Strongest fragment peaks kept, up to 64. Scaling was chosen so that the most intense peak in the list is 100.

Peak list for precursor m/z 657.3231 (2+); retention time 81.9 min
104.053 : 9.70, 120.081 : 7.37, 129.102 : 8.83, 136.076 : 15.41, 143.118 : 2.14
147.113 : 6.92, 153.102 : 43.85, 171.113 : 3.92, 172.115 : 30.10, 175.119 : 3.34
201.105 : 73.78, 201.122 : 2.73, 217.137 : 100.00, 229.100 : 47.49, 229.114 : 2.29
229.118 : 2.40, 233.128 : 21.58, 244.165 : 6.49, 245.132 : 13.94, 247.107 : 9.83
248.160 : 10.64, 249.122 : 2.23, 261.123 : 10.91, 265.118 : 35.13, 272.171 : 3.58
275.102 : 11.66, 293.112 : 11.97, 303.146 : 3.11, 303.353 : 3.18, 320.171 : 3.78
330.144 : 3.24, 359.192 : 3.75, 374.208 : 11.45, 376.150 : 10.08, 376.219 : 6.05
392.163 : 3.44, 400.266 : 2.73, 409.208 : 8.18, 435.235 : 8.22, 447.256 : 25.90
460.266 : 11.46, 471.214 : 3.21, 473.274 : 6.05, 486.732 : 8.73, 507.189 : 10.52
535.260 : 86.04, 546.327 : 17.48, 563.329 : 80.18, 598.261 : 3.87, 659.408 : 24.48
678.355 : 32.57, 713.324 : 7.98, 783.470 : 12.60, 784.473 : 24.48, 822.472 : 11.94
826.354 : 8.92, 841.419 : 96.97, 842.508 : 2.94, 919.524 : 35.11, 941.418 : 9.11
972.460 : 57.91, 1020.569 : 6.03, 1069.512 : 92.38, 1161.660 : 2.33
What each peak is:
147.11 y1
244.17 y2
400.27 y3
563.33 y4
678.36 y5
841.42 y6
972.46 y7
486.73 y7^2
1069.51 y8
535.26 y8^2
245.13 b2
129.10 y1-H2O
217.14 a2
201.11 internal PM-CO
229.10 internal PM
320.17 internal YR
392.16 internal PMY
507.19 internal PMYD
598.26 internal YDYR
826.35 internal PMYDYR
104.05 immonium M
136.08 immonium Y
Likeliest peptide: MIPMYDYRPK
Confidence in the match: 99%
PTMs: none
Error: +0.6 ppm
Bond coverage: 8 of 9
Measured neutral mass: 1312.632 Da
Order not fixed by the main ion series: M1-I2

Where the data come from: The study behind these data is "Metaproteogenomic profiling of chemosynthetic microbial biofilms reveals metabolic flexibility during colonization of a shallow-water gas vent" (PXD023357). Experimental condition: organism: microbial mat metagenome (Epsilon- and Gammaproteobacteria); material: filamentous microbial biofilm; setting: shallow-water marine gas vent, about 3 m depth; extract: total protein, Laemmli buffer and urea, in-gel trypsin digest; method: label-free nanoLC-MS/MS, C18, Q Exactive HF, data-dependent acquisition. The proteins underwent trypsin digestion.